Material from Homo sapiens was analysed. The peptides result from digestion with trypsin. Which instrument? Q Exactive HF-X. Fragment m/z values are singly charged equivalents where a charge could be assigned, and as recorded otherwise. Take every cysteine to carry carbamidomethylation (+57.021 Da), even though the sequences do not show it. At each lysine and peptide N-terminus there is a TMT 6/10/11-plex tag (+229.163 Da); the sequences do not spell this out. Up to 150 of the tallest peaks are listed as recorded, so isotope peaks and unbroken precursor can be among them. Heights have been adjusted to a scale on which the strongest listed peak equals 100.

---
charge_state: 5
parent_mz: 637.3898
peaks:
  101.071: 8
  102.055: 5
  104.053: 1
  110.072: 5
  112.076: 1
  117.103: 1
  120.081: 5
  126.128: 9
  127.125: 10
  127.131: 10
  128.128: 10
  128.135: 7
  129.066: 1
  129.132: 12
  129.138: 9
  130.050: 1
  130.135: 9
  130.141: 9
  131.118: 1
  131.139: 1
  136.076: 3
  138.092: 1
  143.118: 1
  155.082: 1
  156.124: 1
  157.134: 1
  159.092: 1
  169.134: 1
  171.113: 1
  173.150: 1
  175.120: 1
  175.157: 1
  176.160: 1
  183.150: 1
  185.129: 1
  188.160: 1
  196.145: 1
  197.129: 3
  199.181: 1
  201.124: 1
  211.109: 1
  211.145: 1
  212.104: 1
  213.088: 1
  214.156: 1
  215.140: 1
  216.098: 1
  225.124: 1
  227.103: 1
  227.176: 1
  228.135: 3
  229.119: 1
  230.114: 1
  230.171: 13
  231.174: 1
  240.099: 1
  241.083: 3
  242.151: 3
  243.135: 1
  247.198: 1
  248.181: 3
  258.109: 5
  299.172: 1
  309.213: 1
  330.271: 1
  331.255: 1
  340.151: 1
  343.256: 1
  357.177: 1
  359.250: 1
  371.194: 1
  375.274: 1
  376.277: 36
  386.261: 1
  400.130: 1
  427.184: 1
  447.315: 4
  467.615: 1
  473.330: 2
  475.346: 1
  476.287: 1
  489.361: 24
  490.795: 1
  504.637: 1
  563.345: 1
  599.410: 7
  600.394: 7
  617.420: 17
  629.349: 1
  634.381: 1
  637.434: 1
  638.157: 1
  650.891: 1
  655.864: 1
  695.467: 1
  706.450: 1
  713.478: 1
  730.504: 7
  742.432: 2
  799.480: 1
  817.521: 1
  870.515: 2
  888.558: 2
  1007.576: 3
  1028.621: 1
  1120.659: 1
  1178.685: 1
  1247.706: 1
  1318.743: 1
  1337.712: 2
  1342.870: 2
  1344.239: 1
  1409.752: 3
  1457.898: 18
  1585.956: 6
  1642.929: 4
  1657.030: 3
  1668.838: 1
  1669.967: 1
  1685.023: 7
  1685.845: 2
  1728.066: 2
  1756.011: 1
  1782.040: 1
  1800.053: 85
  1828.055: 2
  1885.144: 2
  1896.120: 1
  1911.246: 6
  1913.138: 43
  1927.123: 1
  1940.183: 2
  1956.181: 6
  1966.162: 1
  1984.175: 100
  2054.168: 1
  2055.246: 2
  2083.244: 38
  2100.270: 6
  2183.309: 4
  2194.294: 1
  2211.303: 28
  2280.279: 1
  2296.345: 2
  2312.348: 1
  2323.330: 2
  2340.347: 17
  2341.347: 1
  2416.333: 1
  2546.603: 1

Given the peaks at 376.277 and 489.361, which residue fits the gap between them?
The separation is 113.084, consistent with leucine or isoleucine (L/I) at residue mass 113.084.

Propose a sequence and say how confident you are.
TEKAPKDQVDIAVQELLQLK (confidence 0.99)

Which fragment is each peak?
Imm-Q	101.071
Imm-E	102.055
reporter ion	126.128
reporter ion	127.125
reporter ion	127.131
reporter ion	128.128
reporter ion	128.135
reporter ion	129.132
reporter ion	129.138
reporter ion	130.135
reporter ion	130.141
reporter ion	131.139
int AV-CO	143.118
int IA-CO	157.134
int AV	171.113
int IA	185.129
int LL-CO	199.181
int DI-CO	201.124
int LQ-CO	214.156
int EL-CO	215.140
int EL-H2O	225.124
int LL	227.176
int QV	228.135
int DI	229.119
int QE-CO	230.114
whole tag	230.171
whole tag isotope	231.174
int QE-H2O	240.099
int LQ	242.151
int EL	243.135
int QE	258.109
int AVQ	299.172
y3++	309.213
int VQE	357.177
y1-NH3	359.250
int QEL	371.194
y1	376.277
y2	489.361
y3-H2O	599.410
y3	617.420
y4-NH3	713.478
y4	730.504
b3	817.521
b4	888.558
b6	1342.870
b7	1457.898
b8	1585.956
a9	1657.030
b9	1685.023
b10-H2O	1782.040
b10	1800.053
a11	1885.144
b11-NH3	1896.120
b11	1913.138
a12	1956.181
b12-H2O	1966.162
b12	1984.175
a13	2055.246
b13	2083.244
a14	2183.309
b14-NH3	2194.294
b14	2211.303
a15	2312.348
b15-NH3	2323.330
b15	2340.347
b15 isotope	2341.347

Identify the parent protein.
Bifunctional glutamate/proline--tRNA ligase (EPRS1, P07814), residues 920 to 939.

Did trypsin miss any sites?
Yes, 2: after K3 and K6.

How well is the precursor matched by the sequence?
Error +0.9 ppm vs. calculated m/z 637.3892.